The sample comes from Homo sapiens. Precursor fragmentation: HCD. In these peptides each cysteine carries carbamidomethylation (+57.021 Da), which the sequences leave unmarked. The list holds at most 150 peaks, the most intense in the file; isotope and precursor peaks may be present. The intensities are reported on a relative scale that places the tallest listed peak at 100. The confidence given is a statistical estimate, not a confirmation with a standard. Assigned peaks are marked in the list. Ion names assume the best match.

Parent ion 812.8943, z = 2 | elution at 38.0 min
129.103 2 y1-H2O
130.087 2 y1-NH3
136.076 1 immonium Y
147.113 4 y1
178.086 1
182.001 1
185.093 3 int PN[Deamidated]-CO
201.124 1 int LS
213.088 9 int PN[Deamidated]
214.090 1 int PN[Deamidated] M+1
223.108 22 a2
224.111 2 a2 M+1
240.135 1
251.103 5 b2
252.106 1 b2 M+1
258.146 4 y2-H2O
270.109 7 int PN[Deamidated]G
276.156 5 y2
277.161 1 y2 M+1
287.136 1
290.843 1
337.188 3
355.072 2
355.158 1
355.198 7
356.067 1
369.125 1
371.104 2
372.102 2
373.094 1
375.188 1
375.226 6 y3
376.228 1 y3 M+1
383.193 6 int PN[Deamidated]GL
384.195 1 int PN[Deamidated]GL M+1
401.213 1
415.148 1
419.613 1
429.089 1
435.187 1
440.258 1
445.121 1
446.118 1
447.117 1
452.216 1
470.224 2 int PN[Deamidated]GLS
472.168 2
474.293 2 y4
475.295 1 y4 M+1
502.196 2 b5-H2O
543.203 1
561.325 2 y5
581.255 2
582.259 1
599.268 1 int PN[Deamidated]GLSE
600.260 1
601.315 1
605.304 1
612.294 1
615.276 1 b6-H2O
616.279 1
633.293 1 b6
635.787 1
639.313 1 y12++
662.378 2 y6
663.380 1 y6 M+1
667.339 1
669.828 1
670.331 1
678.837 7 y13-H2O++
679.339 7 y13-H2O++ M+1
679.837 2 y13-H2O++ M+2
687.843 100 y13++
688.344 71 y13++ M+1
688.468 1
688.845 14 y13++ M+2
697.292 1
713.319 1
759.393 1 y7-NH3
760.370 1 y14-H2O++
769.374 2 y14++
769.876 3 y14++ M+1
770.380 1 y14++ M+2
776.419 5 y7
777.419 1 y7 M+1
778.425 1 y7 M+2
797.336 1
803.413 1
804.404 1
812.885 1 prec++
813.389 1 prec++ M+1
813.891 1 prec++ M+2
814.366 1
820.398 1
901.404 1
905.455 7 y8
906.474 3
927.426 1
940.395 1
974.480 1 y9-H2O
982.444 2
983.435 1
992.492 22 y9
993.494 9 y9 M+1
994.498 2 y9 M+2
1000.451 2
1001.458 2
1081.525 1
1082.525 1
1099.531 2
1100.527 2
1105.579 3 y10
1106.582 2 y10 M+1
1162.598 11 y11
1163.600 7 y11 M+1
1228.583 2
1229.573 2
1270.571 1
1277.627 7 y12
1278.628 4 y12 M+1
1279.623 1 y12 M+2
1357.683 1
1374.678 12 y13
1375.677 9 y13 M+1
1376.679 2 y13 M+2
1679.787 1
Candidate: SYPN[Deamidated]GLSENTSVVEK [near certain, 99%]
Formula: C69H109N17O28
Monoisotopic mass: 1623.7628 Da
Precursor mass error: +6.9 ppm
Source protein: Protein arginine N-methyltransferase 3 (PRMT3, O60678)